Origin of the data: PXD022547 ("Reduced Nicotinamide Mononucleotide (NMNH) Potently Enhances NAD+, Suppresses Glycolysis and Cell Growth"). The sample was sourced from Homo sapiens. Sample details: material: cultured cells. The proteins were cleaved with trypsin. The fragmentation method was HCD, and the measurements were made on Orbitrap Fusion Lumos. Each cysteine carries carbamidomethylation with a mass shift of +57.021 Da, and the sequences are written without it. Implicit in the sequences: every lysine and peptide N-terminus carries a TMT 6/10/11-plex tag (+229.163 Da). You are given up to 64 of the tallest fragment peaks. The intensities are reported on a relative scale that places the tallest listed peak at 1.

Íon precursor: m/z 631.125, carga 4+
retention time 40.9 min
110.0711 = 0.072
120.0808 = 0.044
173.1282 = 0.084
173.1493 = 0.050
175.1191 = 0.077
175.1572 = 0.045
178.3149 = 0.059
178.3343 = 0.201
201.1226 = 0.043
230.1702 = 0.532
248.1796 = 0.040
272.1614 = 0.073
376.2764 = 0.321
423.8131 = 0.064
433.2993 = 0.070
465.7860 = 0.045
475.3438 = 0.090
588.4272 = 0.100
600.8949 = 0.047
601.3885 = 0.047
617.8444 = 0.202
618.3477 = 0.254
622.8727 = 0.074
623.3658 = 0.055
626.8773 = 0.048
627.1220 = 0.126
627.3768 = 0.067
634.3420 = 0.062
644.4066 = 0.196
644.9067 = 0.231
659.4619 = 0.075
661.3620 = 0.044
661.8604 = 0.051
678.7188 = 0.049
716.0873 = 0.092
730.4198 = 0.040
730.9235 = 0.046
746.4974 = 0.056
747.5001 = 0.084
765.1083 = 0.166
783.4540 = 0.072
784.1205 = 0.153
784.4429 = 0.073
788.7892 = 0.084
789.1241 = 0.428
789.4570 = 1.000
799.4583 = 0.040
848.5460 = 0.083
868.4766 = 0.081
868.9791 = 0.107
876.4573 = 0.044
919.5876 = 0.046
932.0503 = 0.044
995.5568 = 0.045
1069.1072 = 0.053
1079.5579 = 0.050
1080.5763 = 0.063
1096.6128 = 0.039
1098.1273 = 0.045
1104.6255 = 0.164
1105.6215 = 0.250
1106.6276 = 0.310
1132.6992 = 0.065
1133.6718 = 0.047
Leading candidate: FQEAKGDSPQEKLK
Certainty: high
Next best: none found
PTMs: only the fixed ones; Elemental formula: C102[13C]16H193N23[15N]4O32; Monoisotopic mass: 2520.4723 Da; Explained intensity: 28%; Bond coverage: 5 of 13; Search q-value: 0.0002; Protein: Transcription factor A, mitochondrial (TFAM, Q00059); Protein positions: 170-183; Species: Homo sapiens; Precursor neutral mass: 2520.471 Da
Peak labels: whole tag 230.1702, y1 376.2764, b7++ isotope 618.3477, y7++ isotope 644.9067, b7++ 617.8444, y7++ 644.4066, y3++ 423.8131, b3 634.3420, b8++ isotope 661.8604, prec-NH3++++ 626.8773, y6++ 600.8949, b8++ 661.3620, imm(F) 120.0808